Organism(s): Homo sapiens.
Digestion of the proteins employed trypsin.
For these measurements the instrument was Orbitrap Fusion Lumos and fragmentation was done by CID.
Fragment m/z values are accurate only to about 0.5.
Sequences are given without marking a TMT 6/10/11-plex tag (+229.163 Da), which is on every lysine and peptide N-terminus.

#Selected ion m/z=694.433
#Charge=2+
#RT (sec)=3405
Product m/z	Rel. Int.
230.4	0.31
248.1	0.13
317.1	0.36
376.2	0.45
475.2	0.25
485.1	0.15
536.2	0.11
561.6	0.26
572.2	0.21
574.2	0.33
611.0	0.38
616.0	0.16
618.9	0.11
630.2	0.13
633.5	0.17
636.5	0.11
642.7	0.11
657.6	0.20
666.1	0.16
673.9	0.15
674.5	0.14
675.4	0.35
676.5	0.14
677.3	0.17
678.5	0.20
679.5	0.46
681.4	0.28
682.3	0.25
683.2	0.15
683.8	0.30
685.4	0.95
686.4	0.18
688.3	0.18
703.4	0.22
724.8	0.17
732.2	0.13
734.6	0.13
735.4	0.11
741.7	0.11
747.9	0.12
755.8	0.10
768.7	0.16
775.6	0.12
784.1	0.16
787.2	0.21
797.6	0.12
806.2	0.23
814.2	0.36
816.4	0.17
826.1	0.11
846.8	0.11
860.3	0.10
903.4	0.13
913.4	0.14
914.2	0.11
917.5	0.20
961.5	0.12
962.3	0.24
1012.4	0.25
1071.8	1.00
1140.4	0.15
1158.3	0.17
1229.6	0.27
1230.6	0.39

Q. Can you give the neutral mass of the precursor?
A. Take the m/z, subtract 1.00728, multiply what remains by 2, and you get 1386.851 Da.

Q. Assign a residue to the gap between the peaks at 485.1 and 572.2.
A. The peaks are 87.1 apart, matching serine (S) with residue mass 87.0.

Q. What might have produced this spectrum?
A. {"SPASIEVVK": 0.99}

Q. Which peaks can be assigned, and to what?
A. 317.1 is b1, 376.2 is y1, 475.2 is y2, 485.1 is b3, 536.2 is y8++, 572.2 is b4, 574.2 is y3, 703.4 is y4, 814.2 is b6, 816.4 is y5, 903.4 is y6, 913.4 is b7, 1012.4 is b8, 1071.8 is y8